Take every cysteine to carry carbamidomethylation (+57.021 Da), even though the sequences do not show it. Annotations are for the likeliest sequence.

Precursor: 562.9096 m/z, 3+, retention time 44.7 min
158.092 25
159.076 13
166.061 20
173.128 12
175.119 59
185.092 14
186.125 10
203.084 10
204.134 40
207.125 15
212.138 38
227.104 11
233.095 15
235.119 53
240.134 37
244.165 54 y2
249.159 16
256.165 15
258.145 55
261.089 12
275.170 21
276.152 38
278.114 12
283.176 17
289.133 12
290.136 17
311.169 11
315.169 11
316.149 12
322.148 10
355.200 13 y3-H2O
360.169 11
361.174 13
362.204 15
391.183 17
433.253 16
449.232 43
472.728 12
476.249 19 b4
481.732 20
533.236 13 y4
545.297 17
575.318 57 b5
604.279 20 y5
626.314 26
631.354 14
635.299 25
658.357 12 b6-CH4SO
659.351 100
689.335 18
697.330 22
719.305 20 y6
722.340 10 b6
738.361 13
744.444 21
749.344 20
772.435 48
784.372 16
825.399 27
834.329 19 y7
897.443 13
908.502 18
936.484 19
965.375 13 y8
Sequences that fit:
1) KFEAVM[Oxidation]MDDACEPK: leaning, 70%
2) KFEAVMM[Oxidation]DDACEPK: doubtful, 30%
The site of the modification is ambiguous.
Protein match: Leucine/isoleucine/valine transporter subunit, periplasmic-binding component of ABC superfamily (livK1, Q1LKG9)
Protein positions: 71-84
Organism: Cupriavidus metallidurans
Precursor neutral mass: 1685.707 Da

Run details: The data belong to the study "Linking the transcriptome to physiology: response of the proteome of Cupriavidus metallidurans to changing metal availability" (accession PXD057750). In terms of species, the sample is from Cupriavidus metallidurans CH34. Sample conditions: medium: Tris-buffered mineral salt medium with sodium gluconate. The protease here was trypsin. Instrument: Orbitrap Exploris 480, HCD.